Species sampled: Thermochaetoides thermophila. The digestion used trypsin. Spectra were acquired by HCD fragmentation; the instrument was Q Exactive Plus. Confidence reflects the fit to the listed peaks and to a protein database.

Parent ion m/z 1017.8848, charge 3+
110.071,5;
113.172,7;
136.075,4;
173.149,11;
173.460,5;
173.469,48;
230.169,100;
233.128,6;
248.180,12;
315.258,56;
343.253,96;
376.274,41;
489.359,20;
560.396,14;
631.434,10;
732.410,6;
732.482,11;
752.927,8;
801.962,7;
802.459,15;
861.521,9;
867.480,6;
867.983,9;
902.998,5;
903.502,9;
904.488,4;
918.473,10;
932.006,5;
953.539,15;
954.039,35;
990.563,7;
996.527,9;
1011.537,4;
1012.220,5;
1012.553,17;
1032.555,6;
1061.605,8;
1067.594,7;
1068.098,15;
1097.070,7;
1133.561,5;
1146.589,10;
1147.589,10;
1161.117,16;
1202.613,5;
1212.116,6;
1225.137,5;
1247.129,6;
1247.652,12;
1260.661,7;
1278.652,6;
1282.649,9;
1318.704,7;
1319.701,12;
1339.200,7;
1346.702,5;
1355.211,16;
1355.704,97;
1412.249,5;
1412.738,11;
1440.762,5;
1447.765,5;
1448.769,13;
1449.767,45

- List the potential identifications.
  (tmt)-IPYEADLDK(tmt)VMAGEAEETAAIK(tmt) [99%]

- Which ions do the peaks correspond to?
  [(136.075, "imm. Y"), (230.169, "whole tag"), (315.258, "a1+"), (343.253, "b1+"), (376.274, "y1+"), (489.359, "y2+"), (560.396, "y3+"), (631.434, "y4+"), (732.410, "b4+"), (732.482, "y5+"), (801.962, "b10++"), (861.521, "y6+"), (867.480, "b11++"), (867.983, "b11++ isotope"), (902.998, "b12++"), (903.502, "b12++ isotope"), (918.473, "b6+"), (953.539, "y14++"), (990.563, "y7+"), (1012.220, "precursor-NH3+++"), (1012.553, "precursor-NH3+++ isotope"), (1061.605, "y8+"), (1067.594, "y16++"), (1068.098, "y16++ isotope"), (1146.589, "b8+"), (1147.589, "b8+ isotope"), (1202.613, "b18-NH3++"), (1225.137, "y19++"), (1247.652, "y10+"), (1318.704, "y11+"), (1346.702, "y21-NH3++"), (1355.211, "y21++")]

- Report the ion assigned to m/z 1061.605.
  The peak at m/z 1061.605 is y8+: the last 8 residues (AEETAAIK), charge 1+.

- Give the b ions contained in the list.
  b1, b4, b6, b8, b10, b11 and b12.